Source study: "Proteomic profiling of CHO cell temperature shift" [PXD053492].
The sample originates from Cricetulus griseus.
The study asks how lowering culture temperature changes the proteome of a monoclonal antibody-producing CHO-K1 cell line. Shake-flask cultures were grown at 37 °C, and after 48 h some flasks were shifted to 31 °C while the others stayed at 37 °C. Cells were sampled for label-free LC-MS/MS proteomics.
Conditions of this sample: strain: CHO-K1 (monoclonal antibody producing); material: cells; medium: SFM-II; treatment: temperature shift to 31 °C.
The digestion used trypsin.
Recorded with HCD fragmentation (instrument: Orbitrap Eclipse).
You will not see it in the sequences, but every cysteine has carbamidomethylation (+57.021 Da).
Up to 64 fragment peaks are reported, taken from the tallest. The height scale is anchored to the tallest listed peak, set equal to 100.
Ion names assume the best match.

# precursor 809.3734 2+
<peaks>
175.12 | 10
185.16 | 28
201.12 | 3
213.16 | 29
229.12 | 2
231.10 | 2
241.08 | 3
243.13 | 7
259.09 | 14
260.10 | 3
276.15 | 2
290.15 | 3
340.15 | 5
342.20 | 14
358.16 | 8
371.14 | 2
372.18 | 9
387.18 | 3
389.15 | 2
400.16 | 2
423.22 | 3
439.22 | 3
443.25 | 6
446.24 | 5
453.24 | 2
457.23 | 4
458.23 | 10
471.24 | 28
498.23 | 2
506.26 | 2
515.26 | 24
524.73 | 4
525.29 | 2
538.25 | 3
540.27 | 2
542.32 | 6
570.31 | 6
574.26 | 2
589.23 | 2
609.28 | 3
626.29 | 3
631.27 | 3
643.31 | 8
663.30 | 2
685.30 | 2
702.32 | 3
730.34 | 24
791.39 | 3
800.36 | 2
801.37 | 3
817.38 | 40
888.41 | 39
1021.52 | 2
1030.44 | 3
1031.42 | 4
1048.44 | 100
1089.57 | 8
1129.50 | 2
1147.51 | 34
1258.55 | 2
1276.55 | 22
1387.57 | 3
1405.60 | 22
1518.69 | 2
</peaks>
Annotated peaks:
* 175.12 = y1
* 185.16 = a2
* 201.12 = EV-CO internal
* 213.16 = b2
* 229.12 = EV internal
* 231.10 = EE-CO internal
* 241.08 = EE-H2O internal
* 243.13 = LE internal
* 259.09 = EE internal
* 260.10 = VC internal
* 290.15 = y2
* 340.15 = EEV-H2O internal
* 342.20 = b3
* 358.16 = EEV internal
* 371.14 = EVC-H2O internal
* 372.18 = LEE internal
* 389.15 = EVC internal
* 443.25 = a4
* 453.24 = b4-H2O
* 458.23 = y4
* 471.24 = b4
* 498.23 = y5-NH3
* 515.26 = y5
* 524.73 = y10++
* 542.32 = a5
* 570.31 = b5
* 574.26 = y11++
* 626.29 = y6-NH3
* 643.31 = y6
* 730.34 = b6
* 800.36 = y8-NH3
* 801.37 = b7
* 817.38 = y8
* 888.41 = b8
* 1030.44 = y10-H2O
* 1031.42 = y10-NH3
* 1048.44 = y10
* 1129.50 = y11-H2O
* 1147.51 = y11
* 1258.55 = y12-H2O
* 1276.55 = y12
* 1405.60 = y13
* 1518.69 = y14
Proposed sequence: VLEEVCASSQGPADR
How sure: almost certain
PTMs: only the fixed ones | Mass error: -8.8 ppm | Explained intensity: 90% | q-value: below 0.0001 | Order not shown by the fragments: P12-A13